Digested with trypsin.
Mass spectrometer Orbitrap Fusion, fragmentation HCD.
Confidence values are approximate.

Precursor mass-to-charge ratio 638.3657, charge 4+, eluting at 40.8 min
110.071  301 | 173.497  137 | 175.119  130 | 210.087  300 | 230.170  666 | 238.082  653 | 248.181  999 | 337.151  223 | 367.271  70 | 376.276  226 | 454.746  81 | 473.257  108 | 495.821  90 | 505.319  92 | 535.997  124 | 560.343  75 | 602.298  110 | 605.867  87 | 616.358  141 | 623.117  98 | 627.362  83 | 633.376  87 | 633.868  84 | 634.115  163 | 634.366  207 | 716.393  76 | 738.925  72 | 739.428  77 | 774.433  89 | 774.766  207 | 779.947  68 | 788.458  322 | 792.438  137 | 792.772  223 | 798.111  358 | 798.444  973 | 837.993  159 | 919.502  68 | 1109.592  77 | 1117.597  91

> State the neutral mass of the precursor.
2549.434 Da = 4 × (m/z − 1.00728).

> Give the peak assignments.
whole tag 230.17; y1 376.28; precursor-NH3^4+ M+1 634.37; precursor-NH3^4+ 634.12; y7^3+ 536.00; b3 602.30; b2 473.26; y4^2+ 495.82; precursor-H2O^4+ 633.87; b8^2+ 716.39; y5^2+ 560.34; y2^2+ 367.27

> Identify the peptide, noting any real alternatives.
(+229.16)-NEETLEK(+229.16)EEQEK(+229.16)K(+229.16) (0.99)

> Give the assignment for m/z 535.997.
The peak at m/z 535.997 is assigned to y7^3+, which represents the last 7 residues (KEEQEKK), charge 3+.